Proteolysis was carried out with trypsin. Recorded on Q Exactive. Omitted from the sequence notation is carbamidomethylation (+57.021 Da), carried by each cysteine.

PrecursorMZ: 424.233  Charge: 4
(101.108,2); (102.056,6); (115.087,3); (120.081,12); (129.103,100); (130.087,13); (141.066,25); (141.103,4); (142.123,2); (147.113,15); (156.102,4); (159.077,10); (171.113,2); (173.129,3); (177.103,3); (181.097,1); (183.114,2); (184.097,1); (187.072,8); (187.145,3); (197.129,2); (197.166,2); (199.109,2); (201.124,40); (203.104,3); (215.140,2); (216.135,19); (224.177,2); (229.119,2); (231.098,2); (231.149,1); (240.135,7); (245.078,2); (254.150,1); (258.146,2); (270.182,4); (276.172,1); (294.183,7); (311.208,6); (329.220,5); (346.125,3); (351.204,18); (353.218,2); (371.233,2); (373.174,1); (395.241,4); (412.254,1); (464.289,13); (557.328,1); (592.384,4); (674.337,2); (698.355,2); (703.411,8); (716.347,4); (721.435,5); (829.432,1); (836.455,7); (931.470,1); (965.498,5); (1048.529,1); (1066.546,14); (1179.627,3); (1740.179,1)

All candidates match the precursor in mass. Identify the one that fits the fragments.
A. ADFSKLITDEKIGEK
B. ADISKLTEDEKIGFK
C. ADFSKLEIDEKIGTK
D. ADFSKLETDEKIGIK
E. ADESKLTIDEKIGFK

B.

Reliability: 99%
Peaks accounted for:
Imm-K	101.108
Imm-E	102.056
Imm-F	120.081
y1-H2O	129.103
y1-NH3	130.087
y1	147.113
a2	159.077
b2	187.072
b5++	258.146
y2-H2O	276.172
y2	294.183
internal ISK-H2O	311.208
internal ISK	329.220
internal TED	346.125
y3	351.204
internal EKI-H2O	353.218
internal EKI	371.233
internal DEK	373.174
y4	464.289
y5	592.384
y6-H2O	703.411
y7	836.455
y8	965.498
y9-H2O	1048.529
y9	1066.546
y10	1179.627